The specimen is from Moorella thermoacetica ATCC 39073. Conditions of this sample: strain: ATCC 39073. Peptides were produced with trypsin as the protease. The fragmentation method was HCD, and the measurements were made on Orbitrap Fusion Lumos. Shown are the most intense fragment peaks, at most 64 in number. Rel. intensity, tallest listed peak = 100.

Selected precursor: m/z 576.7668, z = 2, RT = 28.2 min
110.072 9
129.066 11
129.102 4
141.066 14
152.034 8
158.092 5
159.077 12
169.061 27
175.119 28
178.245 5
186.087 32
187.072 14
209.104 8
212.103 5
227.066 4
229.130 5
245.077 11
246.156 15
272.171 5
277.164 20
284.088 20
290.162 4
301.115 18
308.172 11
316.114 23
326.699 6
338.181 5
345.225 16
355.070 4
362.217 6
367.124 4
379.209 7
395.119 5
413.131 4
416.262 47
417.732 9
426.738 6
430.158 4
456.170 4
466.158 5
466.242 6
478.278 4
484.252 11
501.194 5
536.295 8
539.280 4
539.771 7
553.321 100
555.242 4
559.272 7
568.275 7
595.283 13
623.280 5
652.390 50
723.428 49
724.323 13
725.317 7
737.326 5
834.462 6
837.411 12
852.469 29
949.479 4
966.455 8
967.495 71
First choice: GEELEEQYR
How sure: strong, 90%
Modified residues: none | Molecular formula: C48H73N13O20 | Calculated monoisotopic mass: 1151.5095 Da | Share of listed intensity explained: 18% | Backbone bonds with an ion: 7 of 8 | Observed mass: 1151.519 Da | Stretches of unproven order: G1-E2
Explained peaks:
y1	175.12
y2	338.18
y3	466.24
y4	595.28
y5	724.32
y6	837.41
y7	966.46
b2	187.07
b3	316.11
y1-NH3	158.09
b2-H2O	169.06
a2	159.08